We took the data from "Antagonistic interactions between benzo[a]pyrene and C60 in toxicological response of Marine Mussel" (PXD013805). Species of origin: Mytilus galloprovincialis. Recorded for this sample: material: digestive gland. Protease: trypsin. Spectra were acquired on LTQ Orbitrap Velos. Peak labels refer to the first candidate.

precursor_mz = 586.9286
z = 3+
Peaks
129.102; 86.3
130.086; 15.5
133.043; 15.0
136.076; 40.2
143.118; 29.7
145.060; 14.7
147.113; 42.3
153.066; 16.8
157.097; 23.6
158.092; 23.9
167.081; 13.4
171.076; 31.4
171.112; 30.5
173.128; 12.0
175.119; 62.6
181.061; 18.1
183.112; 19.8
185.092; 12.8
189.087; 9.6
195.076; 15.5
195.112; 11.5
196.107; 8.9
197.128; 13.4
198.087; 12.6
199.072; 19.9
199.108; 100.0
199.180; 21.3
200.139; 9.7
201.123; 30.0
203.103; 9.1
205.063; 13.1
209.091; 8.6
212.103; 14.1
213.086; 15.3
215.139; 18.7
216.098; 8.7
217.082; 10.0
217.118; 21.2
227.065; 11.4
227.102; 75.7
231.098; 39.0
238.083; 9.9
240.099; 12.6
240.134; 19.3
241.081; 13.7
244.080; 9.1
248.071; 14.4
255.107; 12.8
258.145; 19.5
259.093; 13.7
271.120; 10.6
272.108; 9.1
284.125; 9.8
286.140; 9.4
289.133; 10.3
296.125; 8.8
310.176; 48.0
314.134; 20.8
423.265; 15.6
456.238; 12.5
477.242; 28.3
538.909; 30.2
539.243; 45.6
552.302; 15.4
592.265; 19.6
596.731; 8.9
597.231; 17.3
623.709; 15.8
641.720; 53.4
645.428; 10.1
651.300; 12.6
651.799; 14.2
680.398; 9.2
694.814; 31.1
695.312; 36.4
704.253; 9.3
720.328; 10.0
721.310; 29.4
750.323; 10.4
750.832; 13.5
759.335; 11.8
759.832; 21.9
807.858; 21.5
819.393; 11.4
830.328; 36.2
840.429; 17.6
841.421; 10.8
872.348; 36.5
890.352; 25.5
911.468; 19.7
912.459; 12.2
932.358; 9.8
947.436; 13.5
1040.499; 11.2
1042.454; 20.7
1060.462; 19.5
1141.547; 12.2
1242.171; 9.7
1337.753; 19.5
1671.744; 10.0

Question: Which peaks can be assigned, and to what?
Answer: 147.113 (y1 +K), 310.176 (y2 +Y), 423.265 (y3 +I), 552.302 (y4 +E), 680.398 (y5 +K), 840.429 (y6 +C[+57.0215]), 911.468 (y7 +A), 456.238 (y7^2+), 1040.499 (y8 +E), 1141.547 (y9 +T), 651.300 (y10^2+ +C[+57.0215]), 694.814 (y11^2+ +S), 759.335 (y12^2+ +E), 807.858 (y13^2+ +P), 538.909 (y13^3+), 145.060 (b2 +GS), 129.102 (y1-H2O), 130.086 (y1-NH3), 750.323 (y12-H2O^2+), 750.832 (y12-NH3^2+), 133.043 (C(cam) immonium), 136.076 (Y immonium), 539.243 (y13^3+ M+1), 651.799 (y10^2+ M+1), 695.312 (y11^2+ M+1)

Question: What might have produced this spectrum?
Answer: GSPESC[+57.0215]TEAC[+57.0215]KEIYK (99%)